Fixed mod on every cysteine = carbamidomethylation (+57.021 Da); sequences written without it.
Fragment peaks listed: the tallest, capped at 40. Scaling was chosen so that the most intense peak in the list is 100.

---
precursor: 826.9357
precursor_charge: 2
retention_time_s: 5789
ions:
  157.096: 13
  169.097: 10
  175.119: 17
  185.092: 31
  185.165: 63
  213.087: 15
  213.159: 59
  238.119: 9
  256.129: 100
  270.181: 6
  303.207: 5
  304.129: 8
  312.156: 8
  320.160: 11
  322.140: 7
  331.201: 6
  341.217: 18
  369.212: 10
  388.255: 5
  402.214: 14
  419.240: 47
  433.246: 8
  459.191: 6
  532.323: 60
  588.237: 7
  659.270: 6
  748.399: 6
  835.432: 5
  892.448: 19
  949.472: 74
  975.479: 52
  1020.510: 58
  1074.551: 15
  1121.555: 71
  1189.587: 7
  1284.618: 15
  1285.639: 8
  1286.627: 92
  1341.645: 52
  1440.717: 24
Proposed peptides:
  LVVGYTAGGSTDIPFR [almost certain]
Elemental formula: C75H117N19O23
Calculated monoisotopic mass: 1651.8570 Da
Mass error: -0.1 ppm
Matched intensity: 54%
Cleavages seen: 11 of 15
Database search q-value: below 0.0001
Protein: Extra-cytoplasmic Solute Receptor (bug, Q1LMA5)
Location: 40-55
Taxon: Cupriavidus metallidurans
Precursor neutral mass: 1651.857 Da
Stretches of unproven order: L1-V2, Y5-T6, T11-D12, P14-F15
Identified fragments:
- internal VG, 157.096
- y1, 175.119
- a2, 185.165
- b2, 213.159
- internal GYT-18, 304.129
- internal VGY, 320.160
- internal GYT, 322.140
- y3-17, 402.214
- y3, 419.240
- y6, 748.399
- y7, 835.432
- y8, 892.448
- y9, 949.472
- y10, 1020.510
- b12, 1121.555
- y12, 1284.618
- y13, 1341.645
- y14, 1440.717
Likely interfering peptide: SPALPDVPTMEEAGLK (2+), giving b2 185.092, b3 256.129, b4 369.212, y4 388.255, y9 975.479, y10 1074.551, y12 1286.627

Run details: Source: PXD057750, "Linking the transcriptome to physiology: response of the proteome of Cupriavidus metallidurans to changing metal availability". Sample from Cupriavidus metallidurans CH34. The sample: medium: Tris-buffered mineral salt medium with sodium gluconate. The proteins underwent trypsin digestion. Instrument used: Orbitrap Exploris 480. Fragmentation used: HCD.